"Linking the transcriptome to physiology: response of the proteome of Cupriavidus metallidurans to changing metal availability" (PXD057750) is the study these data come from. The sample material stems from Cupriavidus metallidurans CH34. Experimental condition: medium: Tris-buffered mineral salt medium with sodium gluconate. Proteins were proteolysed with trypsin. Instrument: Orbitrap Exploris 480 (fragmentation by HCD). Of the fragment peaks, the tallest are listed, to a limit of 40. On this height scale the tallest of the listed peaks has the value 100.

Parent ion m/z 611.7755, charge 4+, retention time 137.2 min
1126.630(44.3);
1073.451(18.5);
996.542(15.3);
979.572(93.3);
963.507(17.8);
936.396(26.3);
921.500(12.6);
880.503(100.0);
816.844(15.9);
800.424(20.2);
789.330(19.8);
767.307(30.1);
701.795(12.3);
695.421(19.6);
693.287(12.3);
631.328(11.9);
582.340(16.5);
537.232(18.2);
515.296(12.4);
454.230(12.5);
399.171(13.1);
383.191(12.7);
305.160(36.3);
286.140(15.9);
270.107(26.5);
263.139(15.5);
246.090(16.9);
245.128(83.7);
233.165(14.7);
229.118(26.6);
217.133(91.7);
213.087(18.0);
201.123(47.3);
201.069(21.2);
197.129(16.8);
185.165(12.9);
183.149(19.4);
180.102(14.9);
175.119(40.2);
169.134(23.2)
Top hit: MNPDGLAIVMEAEHFC[Carbamidomethyl]MHWR (confidence 0.90)
Mods: carbamidomethylation on C16; Precursor error: +1.4 ppm; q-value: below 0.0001; Organism: Cupriavidus metallidurans; Neutral mass: 2443.073 Da
Explained peaks: y1 175.119, y5 789.330, y6 936.396, y7 1073.451, y7(2+) 537.232, y10(2+) 701.795, y11(2+) 767.307, y12(2+) 816.844, b2 246.090, y10-17(2+) 693.287